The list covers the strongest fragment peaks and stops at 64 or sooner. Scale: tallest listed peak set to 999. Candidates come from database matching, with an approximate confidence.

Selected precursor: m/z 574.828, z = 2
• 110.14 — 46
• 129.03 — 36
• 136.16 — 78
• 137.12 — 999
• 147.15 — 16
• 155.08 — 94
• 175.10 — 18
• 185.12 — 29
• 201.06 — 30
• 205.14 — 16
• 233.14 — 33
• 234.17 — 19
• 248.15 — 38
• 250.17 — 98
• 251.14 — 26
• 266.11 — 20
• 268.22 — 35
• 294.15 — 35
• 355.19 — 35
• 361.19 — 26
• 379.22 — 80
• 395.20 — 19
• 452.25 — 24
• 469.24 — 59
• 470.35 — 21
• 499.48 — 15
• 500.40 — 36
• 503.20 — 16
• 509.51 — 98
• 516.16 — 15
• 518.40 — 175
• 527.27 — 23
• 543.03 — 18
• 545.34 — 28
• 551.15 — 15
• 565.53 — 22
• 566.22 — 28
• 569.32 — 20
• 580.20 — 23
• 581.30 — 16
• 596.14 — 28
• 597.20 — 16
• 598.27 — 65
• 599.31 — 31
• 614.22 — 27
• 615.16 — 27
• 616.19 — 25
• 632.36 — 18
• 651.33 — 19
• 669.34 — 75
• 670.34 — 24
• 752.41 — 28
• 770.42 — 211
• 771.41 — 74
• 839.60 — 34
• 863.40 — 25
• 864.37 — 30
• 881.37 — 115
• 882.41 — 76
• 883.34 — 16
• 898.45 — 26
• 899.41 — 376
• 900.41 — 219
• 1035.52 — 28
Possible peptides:
1) LK[+8.0142]ETAENSLK[+8.0142] (prob. 99%)
Calculated monoisotopic mass: 1147.6420 Da
Explained intensity: 76%
Source protein: Heat shock protein 105 kDa (HSPH1, Q92598)
Residues: 125-134
Order taken from the database: none
What each peak is:
* 137.12 = y1-H2O
* 899.41 = y8
* 900.41 = y8 13C
* 770.42 = y7
* 518.40 = y9++
* 881.37 = b8
* 509.51 = y9-H2O++
* 250.17 = b2
* 155.08 = y1
* 379.22 = b3
* 669.34 = y6
* 771.41 = y7 13C
* 598.27 = y5
* 469.24 = y4
* 268.22 = y2
* 355.19 = y3
* 233.14 = b2-NH3
* 599.31 = y5 13C
* 864.37 = b8-NH3
* 1035.52 = y9
* 752.41 = y7-H2O
* 361.19 = b3-H2O
* 863.40 = b8-H2O
* 670.34 = y6 13C
* 580.20 = y5-H2O
* 470.35 = y4 13C
* 651.33 = y6-H2O

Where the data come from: The sample was sourced from Homo sapiens. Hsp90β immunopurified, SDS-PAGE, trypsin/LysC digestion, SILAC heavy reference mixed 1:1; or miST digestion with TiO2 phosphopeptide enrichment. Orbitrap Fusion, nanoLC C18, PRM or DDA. Run on Orbitrap Fusion. Low-resolution MS/MS; allow 0.5 m/z on fragment masses.